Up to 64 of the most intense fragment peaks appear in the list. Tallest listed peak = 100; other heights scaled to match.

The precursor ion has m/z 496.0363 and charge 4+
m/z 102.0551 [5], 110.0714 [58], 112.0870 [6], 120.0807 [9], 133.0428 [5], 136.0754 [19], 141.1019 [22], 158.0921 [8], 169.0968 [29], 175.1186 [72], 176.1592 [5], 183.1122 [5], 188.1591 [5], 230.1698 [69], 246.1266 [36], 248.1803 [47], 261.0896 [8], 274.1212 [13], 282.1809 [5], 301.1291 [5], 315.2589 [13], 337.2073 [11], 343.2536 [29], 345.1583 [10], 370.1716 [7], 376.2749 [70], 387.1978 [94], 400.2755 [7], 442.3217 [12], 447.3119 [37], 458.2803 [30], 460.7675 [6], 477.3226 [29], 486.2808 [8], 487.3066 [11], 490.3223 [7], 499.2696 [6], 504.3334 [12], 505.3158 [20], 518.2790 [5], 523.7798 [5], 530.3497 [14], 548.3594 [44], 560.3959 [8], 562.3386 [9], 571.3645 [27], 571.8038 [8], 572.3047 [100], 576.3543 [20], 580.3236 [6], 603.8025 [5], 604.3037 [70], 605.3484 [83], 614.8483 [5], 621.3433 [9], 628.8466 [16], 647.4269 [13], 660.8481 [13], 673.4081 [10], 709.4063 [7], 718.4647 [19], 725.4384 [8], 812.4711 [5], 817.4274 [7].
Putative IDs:
  (+229.16)-M(+15.99)ADK(+229.16)DGDLIATK(+229.16) (prob. 99%)
Formula: C77[13C]12H152N17[15N]3O27S
Precursor mass error: -0.5 ppm
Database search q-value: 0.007
Protein match: Calumenin (Calu, O35887)
Location: 162-173
Species: Mus musculus
Observed mass: 1980.116 Da
Residues whose order the peaks leave open: M1-K4, G6-D7
Ions assigned: 230.17: cleaved tag; 376.27: y1; 460.77: b4++; 477.32: y2; 499.27: b3-CH4SO; 518.28: b5++; 530.35: y3-H2O; 548.36: y3; 604.30: b7++; 660.85: b8++
Apparently also in the isolation window: (+229.16)-LVEPGSPAEK(+229.16), 3+, precursor 495.63. Ions: 442.32: b2; 505.32: y2; 571.36: b3; 576.35: y3; 673.41: y4; 725.44: b5; 812.47: b6

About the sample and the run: Source species: Mus musculus. Conditions of this sample: material: primary lung fibroblasts; tmt channels: control, hypoosmotic, hyperosmotic, low temperature, high temperature (duplicates) mixed in one run. The peptides result from digestion with trypsin. For these measurements the instrument was Q Exactive and fragmentation was done by HCD.